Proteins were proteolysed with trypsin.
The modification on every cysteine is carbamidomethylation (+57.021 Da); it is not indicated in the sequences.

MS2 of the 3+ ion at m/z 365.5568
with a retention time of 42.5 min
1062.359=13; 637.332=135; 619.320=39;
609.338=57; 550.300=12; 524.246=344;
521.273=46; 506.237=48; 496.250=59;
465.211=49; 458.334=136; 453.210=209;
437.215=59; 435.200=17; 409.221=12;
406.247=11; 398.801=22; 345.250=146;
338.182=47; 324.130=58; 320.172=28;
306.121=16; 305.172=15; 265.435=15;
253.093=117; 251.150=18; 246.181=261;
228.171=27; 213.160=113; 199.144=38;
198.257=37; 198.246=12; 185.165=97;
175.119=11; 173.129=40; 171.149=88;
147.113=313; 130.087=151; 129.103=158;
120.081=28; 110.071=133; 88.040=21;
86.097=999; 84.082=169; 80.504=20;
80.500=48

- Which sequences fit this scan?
  SLHDALLVVK (prob. 99%)

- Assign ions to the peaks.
  147.113 y1 +K, 246.181 y2 +V, 345.250 y3 +V, 173.129 y3(2+), 458.334 y4 +L, 338.182 b3 +SLH, 453.210 b4 +D, 524.246 b5 +A, 637.332 b6 +L, 129.103 y1-H2O, 130.087 y1-NH3, 228.171 y2-H2O, 320.172 b3-H2O, 435.200 b4-H2O, 506.237 b5-H2O, 619.320 b6-H2O, 496.250 a5, 609.338 a6, 171.149 internal VV-CO, 185.165 internal LV-CO, 199.144 internal VV, 213.160 internal LV, 251.150 internal LH, 253.093 internal HD, 324.130 internal HDA, 437.215 internal LHDA, 84.082 immonium K-NH3, 86.097 immonium L/I, 88.040 immonium D, 110.071 immonium H

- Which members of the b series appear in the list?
  b3, b4, b5 and b6.

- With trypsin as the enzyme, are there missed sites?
  No, none.

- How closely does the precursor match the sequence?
  Since the calculated m/z is 365.5571, the error works out to -0.9 ppm.